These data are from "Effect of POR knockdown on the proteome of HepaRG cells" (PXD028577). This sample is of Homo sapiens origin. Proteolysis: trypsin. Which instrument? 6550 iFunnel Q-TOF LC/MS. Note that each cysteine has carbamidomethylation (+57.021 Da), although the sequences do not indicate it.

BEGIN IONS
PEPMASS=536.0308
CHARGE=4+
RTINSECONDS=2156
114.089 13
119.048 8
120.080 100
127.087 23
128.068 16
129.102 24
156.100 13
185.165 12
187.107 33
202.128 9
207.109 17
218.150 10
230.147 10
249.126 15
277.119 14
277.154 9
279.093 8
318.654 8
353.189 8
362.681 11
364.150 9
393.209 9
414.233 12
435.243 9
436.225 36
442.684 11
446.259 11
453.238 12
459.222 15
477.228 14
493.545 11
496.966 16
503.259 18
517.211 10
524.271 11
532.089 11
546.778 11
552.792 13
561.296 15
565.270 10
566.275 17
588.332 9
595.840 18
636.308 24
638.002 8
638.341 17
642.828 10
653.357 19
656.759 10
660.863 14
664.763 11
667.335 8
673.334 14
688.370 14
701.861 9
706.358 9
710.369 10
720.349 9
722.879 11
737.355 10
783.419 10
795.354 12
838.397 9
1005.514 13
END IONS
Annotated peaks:
120.08	imm F
187.11	b2
318.65	y5^2
364.15	SFE internal
414.23	ADKV internal
436.23	y3
503.26	y8^2
552.79	y9^2
565.27	y4
636.31	y5
737.36	y6
1005.51	y8
What it could be:
#1 VSFELFADKVPK(carb)TAENFR 40%